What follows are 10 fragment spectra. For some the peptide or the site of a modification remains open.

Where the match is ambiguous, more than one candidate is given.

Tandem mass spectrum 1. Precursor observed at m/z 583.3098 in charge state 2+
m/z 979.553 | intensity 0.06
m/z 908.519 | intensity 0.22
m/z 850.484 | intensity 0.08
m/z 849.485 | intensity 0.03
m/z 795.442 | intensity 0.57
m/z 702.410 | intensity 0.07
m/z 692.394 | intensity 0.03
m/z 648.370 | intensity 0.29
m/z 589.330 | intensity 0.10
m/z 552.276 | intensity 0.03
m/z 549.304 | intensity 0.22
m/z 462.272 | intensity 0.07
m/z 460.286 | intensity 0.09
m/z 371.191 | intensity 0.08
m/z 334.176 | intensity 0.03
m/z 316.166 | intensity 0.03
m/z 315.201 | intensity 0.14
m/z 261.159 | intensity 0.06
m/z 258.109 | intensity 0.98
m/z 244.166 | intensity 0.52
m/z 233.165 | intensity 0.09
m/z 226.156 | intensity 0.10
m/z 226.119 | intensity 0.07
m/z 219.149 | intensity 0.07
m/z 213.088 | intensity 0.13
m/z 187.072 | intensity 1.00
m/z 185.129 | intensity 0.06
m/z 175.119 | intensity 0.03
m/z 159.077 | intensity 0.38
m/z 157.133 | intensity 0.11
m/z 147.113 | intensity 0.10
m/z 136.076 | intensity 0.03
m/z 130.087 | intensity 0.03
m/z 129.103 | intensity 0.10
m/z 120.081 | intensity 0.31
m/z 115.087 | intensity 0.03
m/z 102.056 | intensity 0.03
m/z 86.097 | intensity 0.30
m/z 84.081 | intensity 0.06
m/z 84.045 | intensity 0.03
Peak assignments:
y1+ +K 147.113
y2+ +P 244.166
y3+ +A 315.201
y4+ +F 462.272
y5+ +S 549.304
y6+ +V 648.370
y7+ +F 795.442
y8+ +L 908.519
y9+ +A 979.553
b2+ +DA 187.072
b3+ +A 258.109
b4+ +L 371.191
y1-H2O+ 129.103
y1-NH3+ 130.087
y2-H2O+ 226.156
a2+ 159.077
int. AL-CO 157.133
int. AL 185.129
int. LF-CO 233.165
int. LF 261.159
int. FAP 316.166
int. FVS 334.176
immonium K-NH3 84.081
immonium L/I 86.097
immonium F 120.081
Peptide call: DAALFVSFAPK (highly likely)
Backbone bonds with an ion: 9 of 10 | Observed mass: 1164.605 Da

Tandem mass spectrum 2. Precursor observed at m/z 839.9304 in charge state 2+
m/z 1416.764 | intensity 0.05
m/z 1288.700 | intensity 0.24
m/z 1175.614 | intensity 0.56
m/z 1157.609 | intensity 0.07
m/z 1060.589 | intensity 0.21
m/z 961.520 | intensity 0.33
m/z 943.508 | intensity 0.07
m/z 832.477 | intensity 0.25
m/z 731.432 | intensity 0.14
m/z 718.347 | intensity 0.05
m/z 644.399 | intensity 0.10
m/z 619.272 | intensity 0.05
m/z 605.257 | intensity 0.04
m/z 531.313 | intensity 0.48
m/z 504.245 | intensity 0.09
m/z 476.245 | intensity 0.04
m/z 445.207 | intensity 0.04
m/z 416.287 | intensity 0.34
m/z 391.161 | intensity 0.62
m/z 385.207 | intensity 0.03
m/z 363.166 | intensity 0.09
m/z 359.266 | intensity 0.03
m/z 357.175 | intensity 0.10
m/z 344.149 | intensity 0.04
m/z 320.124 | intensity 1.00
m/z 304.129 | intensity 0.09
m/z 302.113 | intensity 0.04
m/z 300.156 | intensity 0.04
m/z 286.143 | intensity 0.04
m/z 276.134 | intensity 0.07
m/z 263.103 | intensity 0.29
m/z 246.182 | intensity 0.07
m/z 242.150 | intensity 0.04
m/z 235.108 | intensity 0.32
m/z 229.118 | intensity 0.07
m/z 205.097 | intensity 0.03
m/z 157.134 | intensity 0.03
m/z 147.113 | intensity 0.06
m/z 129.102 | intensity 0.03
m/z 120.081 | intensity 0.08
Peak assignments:
y1+ +K 147.113
y2+ +V 246.182
y3+ +L 359.266
y4+ +G 416.287
y5+ +N[Deamidated] 531.313
y6+ +I 644.399
y7+ +S 731.432
y8+ +T 832.477
y9+ +E 961.520
y10+ +V 1060.589
y11+ +D 1175.614
y12+ +I 1288.700
y14+ +GA 1416.764
b2+ +DF 263.103
b3+ +G 320.124
b4+ +A 391.161
b5+ +I 504.245
b6+ +D 619.272
b7+ +V 718.347
y1-H2O+ 129.102
y9-H2O+ 943.508
y11-H2O+ 1157.609
b3-H2O+ 302.113
a2+ 235.108
a4+ 363.166
int. FG 205.097
int. ID 229.118
int. GAI 242.150
int. FGA 276.134
int. AID 300.156
int. GAID 357.175
int. N[Deamidated]GLV 385.207
immonium F 120.081
Peptide call: DFGAIDVETSIN[Deamidated]GLVK (almost certain)
Backbone bonds with an ion: 14 of 15 | Observed mass: 1677.846 Da

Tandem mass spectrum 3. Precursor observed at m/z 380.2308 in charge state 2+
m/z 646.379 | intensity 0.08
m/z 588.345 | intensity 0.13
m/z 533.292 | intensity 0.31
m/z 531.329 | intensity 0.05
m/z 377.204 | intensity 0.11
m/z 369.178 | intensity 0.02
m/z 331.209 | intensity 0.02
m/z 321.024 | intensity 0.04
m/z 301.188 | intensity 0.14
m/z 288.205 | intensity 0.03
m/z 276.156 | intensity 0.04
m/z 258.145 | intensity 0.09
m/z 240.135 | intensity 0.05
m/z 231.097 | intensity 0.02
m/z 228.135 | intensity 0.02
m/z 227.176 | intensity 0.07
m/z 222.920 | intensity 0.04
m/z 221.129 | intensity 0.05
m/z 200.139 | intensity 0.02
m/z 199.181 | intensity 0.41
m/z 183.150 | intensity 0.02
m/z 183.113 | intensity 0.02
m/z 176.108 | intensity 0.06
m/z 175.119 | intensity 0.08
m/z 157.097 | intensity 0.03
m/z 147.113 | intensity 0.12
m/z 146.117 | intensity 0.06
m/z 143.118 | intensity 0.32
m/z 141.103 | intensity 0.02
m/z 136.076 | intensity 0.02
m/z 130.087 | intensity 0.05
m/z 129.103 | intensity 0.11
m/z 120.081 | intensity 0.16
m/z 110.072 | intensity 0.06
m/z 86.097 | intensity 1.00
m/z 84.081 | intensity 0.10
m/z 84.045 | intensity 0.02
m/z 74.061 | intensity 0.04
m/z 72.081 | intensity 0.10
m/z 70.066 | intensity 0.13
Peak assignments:
y1+ +K 147.113
y2+ +E 276.156
y3+ +T 377.204
y5+ +GV 533.292
y6+ +L 646.379
b2+ +LL 227.176
y1-H2O+ 129.103
y1-NH3+ 130.087
y2-H2O+ 258.145
a2+ 199.181
int. GV 157.097
int. TE 231.097
immonium V 72.081
immonium T 74.061
immonium E-H2O 84.045
immonium K-NH3 84.081
immonium L/I 86.097
Peptide call: LLGVTEK (highly likely)
Backbone bonds with an ion: 5 of 6 | Protein match: Eukaryotic translation initiation factor 3 subunit I (TIF34, A0A2J8CEY5) | Taxon: Verticillium dahliae | Observed mass: 758.447 Da

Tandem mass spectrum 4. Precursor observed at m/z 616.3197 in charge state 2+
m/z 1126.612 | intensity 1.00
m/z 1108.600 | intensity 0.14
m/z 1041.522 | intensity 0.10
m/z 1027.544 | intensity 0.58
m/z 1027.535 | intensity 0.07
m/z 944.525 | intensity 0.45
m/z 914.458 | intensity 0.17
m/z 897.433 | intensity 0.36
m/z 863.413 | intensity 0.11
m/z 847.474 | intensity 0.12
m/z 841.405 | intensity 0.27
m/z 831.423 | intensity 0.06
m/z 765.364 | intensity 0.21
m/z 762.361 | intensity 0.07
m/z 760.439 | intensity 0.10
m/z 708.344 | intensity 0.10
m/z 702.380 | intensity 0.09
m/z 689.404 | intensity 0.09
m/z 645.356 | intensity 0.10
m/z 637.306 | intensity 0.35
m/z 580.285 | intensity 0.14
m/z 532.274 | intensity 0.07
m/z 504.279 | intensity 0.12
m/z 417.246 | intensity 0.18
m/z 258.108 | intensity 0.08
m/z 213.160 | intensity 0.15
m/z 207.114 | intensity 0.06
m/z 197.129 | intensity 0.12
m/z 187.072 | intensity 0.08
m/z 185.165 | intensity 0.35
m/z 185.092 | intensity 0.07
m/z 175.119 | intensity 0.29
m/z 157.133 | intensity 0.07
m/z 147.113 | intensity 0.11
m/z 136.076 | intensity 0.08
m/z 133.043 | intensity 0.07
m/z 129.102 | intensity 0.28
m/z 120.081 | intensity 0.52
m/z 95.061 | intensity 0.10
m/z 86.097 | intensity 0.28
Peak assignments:
y1+ +R 175.119
y4+ +TVE 504.279
b2+ +EG 187.072
y10-NH3+ 1027.544
immonium L/I 86.097
Peptide call: EGTPSAALTVER with an M+1 precursor (less likely)
Observed mass: 1230.625 Da (M+1 peak)

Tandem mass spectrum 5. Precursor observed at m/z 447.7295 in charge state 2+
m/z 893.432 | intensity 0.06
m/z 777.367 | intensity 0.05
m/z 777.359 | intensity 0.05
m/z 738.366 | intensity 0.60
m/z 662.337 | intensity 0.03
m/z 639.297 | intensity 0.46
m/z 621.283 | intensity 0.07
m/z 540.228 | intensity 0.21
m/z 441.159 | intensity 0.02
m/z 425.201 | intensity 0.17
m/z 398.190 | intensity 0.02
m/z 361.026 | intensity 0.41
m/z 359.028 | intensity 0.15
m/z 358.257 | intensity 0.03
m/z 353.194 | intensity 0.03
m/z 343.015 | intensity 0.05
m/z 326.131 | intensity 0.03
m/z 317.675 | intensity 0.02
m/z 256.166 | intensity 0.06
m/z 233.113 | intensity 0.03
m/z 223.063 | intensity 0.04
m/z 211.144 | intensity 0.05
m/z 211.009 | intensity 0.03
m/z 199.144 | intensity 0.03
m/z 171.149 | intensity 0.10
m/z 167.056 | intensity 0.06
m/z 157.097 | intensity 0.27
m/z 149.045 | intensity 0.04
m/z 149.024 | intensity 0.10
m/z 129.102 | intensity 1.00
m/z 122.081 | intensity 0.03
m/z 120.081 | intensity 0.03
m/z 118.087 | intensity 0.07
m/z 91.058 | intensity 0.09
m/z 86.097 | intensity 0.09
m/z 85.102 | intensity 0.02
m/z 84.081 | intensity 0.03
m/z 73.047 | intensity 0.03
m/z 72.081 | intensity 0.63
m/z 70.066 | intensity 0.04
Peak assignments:
y1+ +V 118.087
y2+ +D 233.113
y5+ +D[Cation:Na]GL 540.228
y6+ +V 639.297
y7+ +V 738.366
b2+ +GV 157.097
b3+ +V 256.166
y6-H2O+ 621.283
a2+ 129.102
int. VV-CO 171.149
int. VV 199.144
immonium V 72.081
immonium L/I 86.097
Peptide call: GVVVDGLDV plus a sodium ion in place of a proton (+21.982 Da), site not determined (highly likely)
Observed mass: 893.444 Da

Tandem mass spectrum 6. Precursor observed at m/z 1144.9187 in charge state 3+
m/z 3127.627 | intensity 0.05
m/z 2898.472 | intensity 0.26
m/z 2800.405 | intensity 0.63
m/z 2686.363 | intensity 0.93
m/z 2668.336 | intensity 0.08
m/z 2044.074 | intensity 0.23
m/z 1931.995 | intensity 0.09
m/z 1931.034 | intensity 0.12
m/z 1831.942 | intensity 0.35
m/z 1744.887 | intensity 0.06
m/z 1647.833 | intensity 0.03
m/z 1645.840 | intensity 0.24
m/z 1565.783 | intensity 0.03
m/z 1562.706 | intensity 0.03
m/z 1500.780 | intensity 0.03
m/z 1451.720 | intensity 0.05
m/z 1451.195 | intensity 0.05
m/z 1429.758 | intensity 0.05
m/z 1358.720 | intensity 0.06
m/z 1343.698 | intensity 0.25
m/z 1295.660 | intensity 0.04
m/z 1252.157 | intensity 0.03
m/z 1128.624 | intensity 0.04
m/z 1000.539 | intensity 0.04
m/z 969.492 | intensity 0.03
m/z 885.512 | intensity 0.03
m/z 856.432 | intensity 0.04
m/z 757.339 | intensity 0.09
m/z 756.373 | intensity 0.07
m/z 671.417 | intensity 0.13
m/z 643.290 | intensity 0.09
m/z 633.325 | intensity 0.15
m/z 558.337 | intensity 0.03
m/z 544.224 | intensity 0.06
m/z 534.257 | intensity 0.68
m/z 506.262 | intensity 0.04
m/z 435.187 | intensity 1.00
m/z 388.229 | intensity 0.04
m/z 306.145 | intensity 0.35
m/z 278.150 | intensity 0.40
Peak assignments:
y4+ 388.229
y6+ +AV 558.337
y7+ +I 671.417
y9+ +VD 885.512
y10+ +D 1000.539
y11+ +K 1128.624
y13+ +TE 1358.720
y14+ +A 1429.758
y16+ +SE 1645.840
y17+ +V 1744.887
y18+ +S 1831.942
y19+ +V 1931.034
y20+ +I 2044.074
y26+ 2686.363
y26++ 1343.698
y27+ +N 2800.405
y30+ +EVV 3127.627
b2+ +[Carbamidomethyl]-TF 306.145
b3+ +E 435.187
b4+ +V 534.257
b5+ +V 633.325
y26-H2O+ 2668.336
a2+ 278.150
a4+ 506.262
int. PSTEE 544.224
int. PSTEEV 643.290
Peptide call: [Carbamidomethyl]-TFEVVNPSTEEVIVSVSEATEKDVDIAVAAAR (more likely than not)
Observed mass: 3431.734 Da

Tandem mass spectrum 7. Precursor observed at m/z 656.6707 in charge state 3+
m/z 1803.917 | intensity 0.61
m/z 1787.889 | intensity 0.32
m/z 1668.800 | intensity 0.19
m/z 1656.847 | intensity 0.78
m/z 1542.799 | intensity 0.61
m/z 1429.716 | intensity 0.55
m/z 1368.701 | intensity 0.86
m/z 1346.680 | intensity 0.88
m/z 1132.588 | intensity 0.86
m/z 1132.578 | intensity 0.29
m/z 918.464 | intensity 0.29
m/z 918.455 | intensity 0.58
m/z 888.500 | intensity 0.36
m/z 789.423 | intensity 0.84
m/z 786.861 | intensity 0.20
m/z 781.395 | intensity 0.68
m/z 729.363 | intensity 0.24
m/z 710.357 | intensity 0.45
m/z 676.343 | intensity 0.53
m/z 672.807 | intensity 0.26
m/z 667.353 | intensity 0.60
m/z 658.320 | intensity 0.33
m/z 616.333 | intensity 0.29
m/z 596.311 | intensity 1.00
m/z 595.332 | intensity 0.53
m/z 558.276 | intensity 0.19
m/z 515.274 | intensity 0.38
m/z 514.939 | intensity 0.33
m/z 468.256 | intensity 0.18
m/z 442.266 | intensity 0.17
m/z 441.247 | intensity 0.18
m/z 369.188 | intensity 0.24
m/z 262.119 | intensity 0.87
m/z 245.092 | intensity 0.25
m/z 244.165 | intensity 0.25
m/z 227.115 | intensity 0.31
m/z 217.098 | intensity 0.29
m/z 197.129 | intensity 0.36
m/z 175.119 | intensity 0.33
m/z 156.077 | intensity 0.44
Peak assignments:
y1+ +H 156.077
y2+ +A 227.115
y4+ +AA 369.188
y5+ +V 468.256
y7+ +GA 596.311
y8+ +A 667.353
b11++ 558.276
b15+ 1429.716
Peptide call: GVTNSAEKQEASVAGAVAAAH (highly likely)
Backbone bonds with an ion: 8 of 20 | Protein match: Fructose-bisphosphate aldolase (BJF96_g46, A0A2J8D910) | Taxon: Verticillium dahliae | Observed mass: 1966.990 Da

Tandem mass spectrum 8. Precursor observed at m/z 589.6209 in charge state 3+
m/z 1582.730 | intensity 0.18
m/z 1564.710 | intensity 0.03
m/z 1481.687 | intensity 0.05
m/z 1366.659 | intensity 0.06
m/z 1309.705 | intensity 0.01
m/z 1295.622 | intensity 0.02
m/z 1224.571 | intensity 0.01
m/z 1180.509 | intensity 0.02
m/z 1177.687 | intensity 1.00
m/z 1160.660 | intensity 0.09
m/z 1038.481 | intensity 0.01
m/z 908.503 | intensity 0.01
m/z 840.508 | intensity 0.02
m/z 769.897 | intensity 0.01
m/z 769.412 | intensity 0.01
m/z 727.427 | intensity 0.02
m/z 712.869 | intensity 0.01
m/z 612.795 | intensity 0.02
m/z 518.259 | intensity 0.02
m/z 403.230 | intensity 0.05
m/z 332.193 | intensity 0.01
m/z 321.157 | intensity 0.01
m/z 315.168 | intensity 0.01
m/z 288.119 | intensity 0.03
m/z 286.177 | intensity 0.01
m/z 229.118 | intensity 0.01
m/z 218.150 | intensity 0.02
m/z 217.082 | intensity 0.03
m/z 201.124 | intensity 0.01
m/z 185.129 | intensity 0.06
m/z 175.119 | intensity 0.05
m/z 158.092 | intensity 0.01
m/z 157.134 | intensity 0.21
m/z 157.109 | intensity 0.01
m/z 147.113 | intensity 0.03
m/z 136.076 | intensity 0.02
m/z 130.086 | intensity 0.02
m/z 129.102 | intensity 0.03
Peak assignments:
y1+ +K 147.113
y2+ +A 218.150
y3+ +N 332.193
y4+ +A 403.230
y5+ +D 518.259
y9+ 1038.481
y11++ +SV 612.795
y12+ +A 1295.622
y13+ +A 1366.659
y14+ +D 1481.687
y15+ +T 1582.730
b2+ +AI 185.129
b3+ +T 286.177
y1-H2O+ 129.102
y1-NH3+ 130.086
y2-NH3+ 201.124
y3-NH3+ 315.168
y15-H2O+ 1564.710
a2+ 157.134
int. TDA 288.119
Peptide call: AITDAASVQEQLDANAK and a sodium ion in place of a proton (+21.982 Da), position not fixed by the fragments (highly likely)
Protein match: 5-methyltetrahydropteroyltriglutamate--homocysteine S-methyltransferase (BJF96_g7492, A0A2J8FR33) | Taxon: Verticillium dahliae | Observed mass: 1765.841 Da

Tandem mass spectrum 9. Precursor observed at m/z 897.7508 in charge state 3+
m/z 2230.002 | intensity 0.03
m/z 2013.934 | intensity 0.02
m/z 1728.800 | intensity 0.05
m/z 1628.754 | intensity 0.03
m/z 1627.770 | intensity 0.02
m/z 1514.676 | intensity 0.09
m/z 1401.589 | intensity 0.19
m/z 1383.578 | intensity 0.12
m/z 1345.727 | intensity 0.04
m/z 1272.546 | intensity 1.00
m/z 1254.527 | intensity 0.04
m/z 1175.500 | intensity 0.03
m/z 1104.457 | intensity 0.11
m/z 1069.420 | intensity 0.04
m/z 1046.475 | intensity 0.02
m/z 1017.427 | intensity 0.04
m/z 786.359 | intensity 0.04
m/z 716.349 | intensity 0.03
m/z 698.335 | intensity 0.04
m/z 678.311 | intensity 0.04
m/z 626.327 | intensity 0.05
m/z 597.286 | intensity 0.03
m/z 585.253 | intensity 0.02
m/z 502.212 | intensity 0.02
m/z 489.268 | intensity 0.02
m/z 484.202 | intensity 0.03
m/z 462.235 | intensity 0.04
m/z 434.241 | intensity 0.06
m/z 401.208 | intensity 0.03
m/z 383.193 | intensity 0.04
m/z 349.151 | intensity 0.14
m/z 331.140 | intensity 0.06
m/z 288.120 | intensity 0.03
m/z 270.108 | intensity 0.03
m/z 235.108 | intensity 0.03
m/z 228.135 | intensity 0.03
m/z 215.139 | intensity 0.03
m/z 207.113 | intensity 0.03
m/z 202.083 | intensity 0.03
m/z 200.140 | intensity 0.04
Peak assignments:
y4+ 489.268
y5+ +H 626.327
y6+ +C[Carbamidomethyl] 786.359
y8+ +C[Carbamidomethyl]A 1017.427
y9+ +S 1104.457
y10+ +A 1175.500
y11+ +P 1272.546
y12+ +E 1401.589
y13+ +L 1514.676
y14+ +L 1627.770
y15+ +T 1728.800
y18+ +VDA 2013.934
y20+ +TD 2230.002
b2+ +FS 235.108
b3+ +N 349.151
b4+ +L 462.235
b6+ +TD 678.311
y11-H2O+ 1254.527
y12-H2O+ 1383.578
b3-H2O+ 331.140
b10-H2O+ 1046.475
a2+ 207.113
a4+ 434.241
int. NL-CO 200.140
int. SN 202.083
int. LT 215.139
int. NL 228.135
int. DAT-H2O 270.108
int. DAT 288.120
Peptide call: FSNLTDVDATLLEPASC[Carbamidomethyl]AC[Carbamidomethyl]HGLD[Carbamidomethyl]K (about even) or FSNLTDVDATLLEPASC[Carbamidomethyl]AC[Carbamidomethyl]H[Carbamidomethyl]GLDK (less likely) or FSNLTDVDATLLEPASC[Carbamidomethyl]AC[Carbamidomethyl]HGLDK[Carbamidomethyl] (less likely)
Too few site-determining ions to place the modification firmly.
Observed mass: 2690.231 Da

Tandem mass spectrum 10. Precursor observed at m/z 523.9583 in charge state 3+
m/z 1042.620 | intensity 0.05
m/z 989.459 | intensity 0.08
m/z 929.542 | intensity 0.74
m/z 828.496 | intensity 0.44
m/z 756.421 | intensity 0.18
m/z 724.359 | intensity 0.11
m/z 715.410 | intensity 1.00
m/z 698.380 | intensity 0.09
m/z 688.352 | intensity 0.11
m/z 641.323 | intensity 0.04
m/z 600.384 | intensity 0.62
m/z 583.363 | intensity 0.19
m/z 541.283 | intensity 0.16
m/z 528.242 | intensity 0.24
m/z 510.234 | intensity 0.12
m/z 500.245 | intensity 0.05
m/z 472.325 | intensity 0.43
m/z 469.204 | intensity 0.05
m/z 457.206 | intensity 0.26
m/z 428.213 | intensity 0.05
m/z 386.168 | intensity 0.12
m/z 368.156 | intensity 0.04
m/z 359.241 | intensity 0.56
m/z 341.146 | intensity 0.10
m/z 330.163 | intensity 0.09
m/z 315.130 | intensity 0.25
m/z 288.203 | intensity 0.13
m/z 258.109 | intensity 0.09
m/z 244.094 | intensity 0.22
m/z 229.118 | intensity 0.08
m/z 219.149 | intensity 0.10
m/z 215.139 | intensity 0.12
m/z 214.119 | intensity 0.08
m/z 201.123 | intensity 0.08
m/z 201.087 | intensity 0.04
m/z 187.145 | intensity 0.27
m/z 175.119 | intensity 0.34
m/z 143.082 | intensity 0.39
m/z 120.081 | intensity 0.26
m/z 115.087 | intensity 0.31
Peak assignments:
y1+ +R 175.119
y2+ +L 288.203
y3+ +A 359.241
y4+ +L 472.325
y5+ +Q 600.384
y6+ +D 715.410
y7+ +L 828.496
y8+ +T 929.542
y9+ +I 1042.620
b2+ +AA 143.082
b3+ +A 214.119
b6+ +GGE 457.206
b7+ +A 528.242
b8+ +I 641.323
y6-NH3+ 698.380
b7-H2O+ 510.234
b9-H2O+ 724.359
a2+ 115.087
a7+ 500.245
int. IT-CO 187.145
int. EA 201.087
int. LD-CO 201.123
int. IT 215.139
int. LD 229.118
int. DQ 244.094
int. GEA 258.109
int. AGGE 315.130
int. DQLA 428.213
Peptide call: AAAGGEAITLDQLALR (almost certain)
Backbone bonds with an ion: 12 of 15 | Protein match: Large ribosomal subunit protein uL15/eL18 domain-containing protein (BJF96_g996, A0A2J8CGE8) | Taxon: Verticillium dahliae | Observed mass: 1568.853 Da

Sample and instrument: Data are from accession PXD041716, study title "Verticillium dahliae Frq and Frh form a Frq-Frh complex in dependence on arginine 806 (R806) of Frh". The biological source of the sample is Verticillium dahliae JR2. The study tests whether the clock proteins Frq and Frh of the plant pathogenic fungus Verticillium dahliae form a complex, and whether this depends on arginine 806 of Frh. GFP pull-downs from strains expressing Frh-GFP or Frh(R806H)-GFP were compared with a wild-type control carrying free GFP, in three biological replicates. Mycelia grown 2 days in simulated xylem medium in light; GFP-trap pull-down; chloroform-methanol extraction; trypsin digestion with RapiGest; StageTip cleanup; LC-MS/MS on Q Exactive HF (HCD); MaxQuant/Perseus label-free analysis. The digest was prepared with trypsin. The mass spectrometer was Q Exactive HF. Fragment m/z values are singly charged equivalents where a charge could be assigned, and as recorded otherwise.